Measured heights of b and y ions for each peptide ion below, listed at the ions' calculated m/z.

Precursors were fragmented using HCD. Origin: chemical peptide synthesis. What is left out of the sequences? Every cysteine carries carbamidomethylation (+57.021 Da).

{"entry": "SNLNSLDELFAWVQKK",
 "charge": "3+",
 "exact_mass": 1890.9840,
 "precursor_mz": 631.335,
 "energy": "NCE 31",
 "peak_list": [[147.11, 75, "y1"], [202.08, 999, "b2"], [275.21, 105, "y2"], [315.17, 207, "b3"], [344.71, 28, "y5²⁺"], [380.23, 15, "y6²⁺"], [403.27, 140, "y3"], [429.21, 11, "b4"], [453.76, 72, "y7²⁺"], [502.33, 233, "y4"], [510.31, 48, "y8²⁺"], [516.24, 15, "b5"], [574.83, 81, "y9²⁺"], [632.34, 260, "y10²⁺"], [688.41, 278, "y5"], [688.88, 174, "y11²⁺"], [732.40, 473, "y12²⁺"], [759.45, 428, "y6"], [789.42, 533, "y13²⁺"], [845.96, 351, "y14²⁺"], [873.39, 39, "b8"], [906.52, 459, "y7"], [986.48, 14, "b9"], [1019.60, 148, "y8"], [1148.65, 115, "y9"], [1263.67, 210, "y10"], [1376.76, 43, "y11"], [1463.79, 13, "y12"]]}

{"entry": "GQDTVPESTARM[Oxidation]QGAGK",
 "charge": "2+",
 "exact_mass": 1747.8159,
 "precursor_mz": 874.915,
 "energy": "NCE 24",
 "peak_list": [[186.09, 37, "b2"], [204.13, 44, "y2"], [275.17, 20, "y3"], [301.11, 40, "b3"], [332.19, 56, "y4"], [402.16, 101, "b4"], [460.25, 15, "y5"], [501.23, 210, "b5"], [607.29, 18, "y6"], [624.80, 607, "y12²⁺"], [674.34, 73, "y13²⁺"], [724.86, 321, "y14²⁺"], [727.33, 18, "b7"], [763.39, 16, "y7"], [773.35, 29, "b15²⁺"], [782.38, 125, "y15²⁺"], [801.86, 25, "b16²⁺"], [834.43, 50, "y8"], [935.47, 24, "y9"], [1022.50, 56, "y10"], [1142.54, 27, "b11"], [1248.60, 999, "y12"], [1289.58, 14, "b12"], [1347.67, 31, "y13"], [1417.64, 23, "b13"], [1474.66, 15, "b14"], [1545.70, 43, "b15"]]}

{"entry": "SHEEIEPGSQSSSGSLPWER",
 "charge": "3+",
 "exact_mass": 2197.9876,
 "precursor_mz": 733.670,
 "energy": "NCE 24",
 "peak_list": [[175.12, 58, "y1"], [225.10, 81, "b2"], [294.15, 173, "y4²⁺"], [304.16, 29, "y2"], [350.69, 31, "y5²⁺"], [354.14, 48, "b3"], [411.69, 10, "b7²⁺"], [440.20, 43, "b8²⁺"], [466.24, 23, "y8²⁺"], [483.18, 60, "b4"], [483.71, 61, "b9²⁺"], [490.24, 26, "y3"], [509.75, 21, "y9²⁺"], [547.74, 44, "b10²⁺"], [553.27, 19, "y10²⁺"], [587.29, 840, "y4"], [591.26, 205, "b11²⁺"], [596.27, 206, "b5"], [617.30, 18, "y11²⁺"], [634.77, 42, "b12²⁺"], [678.29, 42, "b13²⁺"], [700.38, 153, "y5"], [706.80, 40, "b14²⁺"], [725.31, 999, "b6"], [737.85, 440, "y14²⁺"], [750.32, 82, "b15²⁺"], [787.41, 154, "y6"], [802.37, 29, "y15²⁺"], [806.86, 86, "b16²⁺"], [822.36, 11, "b7"], [844.43, 373, "y7"], [879.38, 77, "b8"], [923.43, 11, "y17²⁺"], [931.46, 340, "y8"], [948.42, 51, "b18²⁺"], [966.42, 104, "b9"], [1012.95, 11, "b19²⁺"], [1018.50, 259, "y9"], [1094.47, 78, "b10"], [1105.53, 235, "y10"], [1181.51, 40, "b11"], [1233.59, 17, "y11"], [1268.54, 8, "b12"], [1377.64, 8, "y13"], [1499.62, 18, "b15"], [1612.71, 15, "b16"]]}

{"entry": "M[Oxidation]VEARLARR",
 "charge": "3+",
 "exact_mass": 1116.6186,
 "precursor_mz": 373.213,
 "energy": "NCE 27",
 "peak_list": [[175.12, 359, "y1"], [247.11, 34, "b2"], [258.17, 13, "y4²⁺"], [336.22, 11, "y5²⁺"], [371.74, 329, "y6²⁺"], [376.15, 12, "b3"], [436.26, 999, "y7²⁺"], [472.26, 37, "b8²⁺"], [485.80, 451, "y8²⁺"], [515.34, 16, "y4"]]}

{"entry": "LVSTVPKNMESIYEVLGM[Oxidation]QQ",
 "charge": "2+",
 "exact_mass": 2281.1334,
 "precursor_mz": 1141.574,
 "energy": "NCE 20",
 "peak_list": [[147.08, 10, "y1"], [213.16, 34, "b2"], [275.14, 495, "y2"], [300.19, 10, "b3"], [401.24, 108, "b4"], [422.17, 245, "y3"], [479.19, 921, "y4"], [500.31, 252, "b5"], [592.28, 999, "y5"], [593.81, 6, "b11²⁺"], [597.36, 9, "b6"], [650.35, 8, "b12²⁺"], [691.34, 354, "y6"], [725.46, 13, "b7"], [731.88, 16, "b13²⁺"], [796.41, 112, "b14²⁺"], [820.39, 213, "y7"], [839.50, 27, "b8"], [845.94, 103, "b15²⁺"], [891.92, 315, "y15²⁺"], [902.48, 44, "b16²⁺"], [930.99, 62, "b17²⁺"], [941.46, 33, "y16²⁺"], [970.54, 53, "b9"], [983.45, 340, "y8"], [991.98, 21, "y17²⁺"], [1004.51, 70, "b18²⁺"], [1035.50, 99, "y18²⁺"], [1068.54, 117, "b19²⁺"], [1085.03, 6, "y19²⁺"], [1096.53, 47, "y9"], [1099.58, 127, "b10"], [1183.57, 64, "y10"], [1186.61, 45, "b11"], [1299.70, 230, "b12"], [1312.61, 18, "y11"], [1443.65, 10, "y12"], [1462.76, 122, "b13"], [1557.69, 6, "y13"], [1591.80, 129, "b14"], [1690.87, 268, "b15"], [1782.84, 190, "y15"], [1803.96, 262, "b16"], [1860.98, 46, "b17"]]}

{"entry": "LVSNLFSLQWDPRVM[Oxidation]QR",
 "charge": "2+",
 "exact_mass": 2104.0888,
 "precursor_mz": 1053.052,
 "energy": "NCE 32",
 "peak_list": [[175.12, 198, "y1"], [213.16, 52, "b2"], [414.23, 84, "b4"], [450.21, 30, "y3"], [527.32, 124, "b5"], [674.39, 86, "b6"], [761.42, 79, "b7"], [802.44, 999, "y6"], [874.50, 79, "b8"], [946.98, 26, "y15²⁺"], [1002.56, 93, "b9"], [1188.64, 57, "b10"], [1303.67, 289, "b11"], [1556.82, 35, "b13"]]}

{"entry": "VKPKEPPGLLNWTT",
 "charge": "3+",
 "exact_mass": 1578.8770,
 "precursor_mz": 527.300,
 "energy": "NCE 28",
 "peak_list": [[120.07, 999, "y1"], [221.11, 443, "y2"], [228.17, 699, "b2"], [340.21, 37, "b6²⁺"], [407.19, 25, "y3"], [417.25, 23, "b8²⁺"], [530.33, 124, "b10²⁺"], [582.36, 87, "b5"], [587.35, 525, "b11²⁺"], [676.86, 54, "y12²⁺"], [679.41, 21, "b6"], [680.39, 211, "b12²⁺"], [730.92, 106, "b13²⁺"], [833.49, 79, "b8"], [1059.66, 97, "b10"], [1173.70, 150, "b11"]]}

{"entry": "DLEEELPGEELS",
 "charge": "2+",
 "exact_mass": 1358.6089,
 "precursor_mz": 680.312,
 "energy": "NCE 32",
 "peak_list": [[106.05, 109, "y1"], [219.13, 234, "y2"], [229.12, 400, "b2"], [358.16, 325, "b3"], [487.20, 258, "b4"], [616.25, 442, "b5"], [631.29, 999, "y6"], [729.33, 377, "b6"], [744.38, 171, "y7"], [1002.46, 72, "y9"], [1012.45, 90, "b9"], [1141.49, 180, "b10"]]}